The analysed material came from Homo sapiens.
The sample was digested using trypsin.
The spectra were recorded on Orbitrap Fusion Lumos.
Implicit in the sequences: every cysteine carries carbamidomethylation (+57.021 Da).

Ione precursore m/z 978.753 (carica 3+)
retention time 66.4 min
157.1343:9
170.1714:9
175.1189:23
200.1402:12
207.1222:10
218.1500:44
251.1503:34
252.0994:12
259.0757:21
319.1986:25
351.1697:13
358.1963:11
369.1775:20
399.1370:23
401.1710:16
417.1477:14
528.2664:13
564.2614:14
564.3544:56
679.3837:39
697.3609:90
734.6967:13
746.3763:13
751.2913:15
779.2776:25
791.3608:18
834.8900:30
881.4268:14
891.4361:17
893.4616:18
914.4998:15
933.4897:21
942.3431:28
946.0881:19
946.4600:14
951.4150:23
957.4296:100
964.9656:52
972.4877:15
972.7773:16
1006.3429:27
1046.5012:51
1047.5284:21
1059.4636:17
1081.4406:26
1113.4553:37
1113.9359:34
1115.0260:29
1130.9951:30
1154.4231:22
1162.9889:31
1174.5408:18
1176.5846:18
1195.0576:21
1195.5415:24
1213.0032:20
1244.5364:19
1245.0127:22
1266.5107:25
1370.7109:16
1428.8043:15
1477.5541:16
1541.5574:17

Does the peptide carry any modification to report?
Reportable modification: yes; cyclisation to pyroglutamate on the N-terminus and oxidation on M2.

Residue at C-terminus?
The residue is lysine (K).

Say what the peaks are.
y2 +AK 218.1500 | y3 +T 319.1986 | y12++ 697.3609 | y14++ +CD 834.8900 | y15++ +I 891.4361 | y16++ +F 964.9656 | y17++ +Y 1046.5012 | y18++ +H 1115.0260 | y19++ +C 1195.0576 | b2 +(-17.03)-QM(+15.99) 259.0757 | b4 +GT 417.1477 | b8 1006.3429 | b10 +FI 1266.5107 | b12 +CD 1541.5574 | b18++ 1113.4553 | b19++ +V 1162.9889 | y2-H2O 200.1402 | b3-CH4SO 252.0994 | b4-H2O 399.1370 | b7-CH4SO 779.2776 | b8-CH4SO 942.3431 | b12-CH4SO 1477.5541 | parent-CH4SO+++ 957.4296

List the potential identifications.
(-17.03)-QM(+15.99)GTECHYFICDVGNREEVYQTAK, probability 99%

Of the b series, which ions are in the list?
b2, b4, b8, b10, b12, b18 and b19.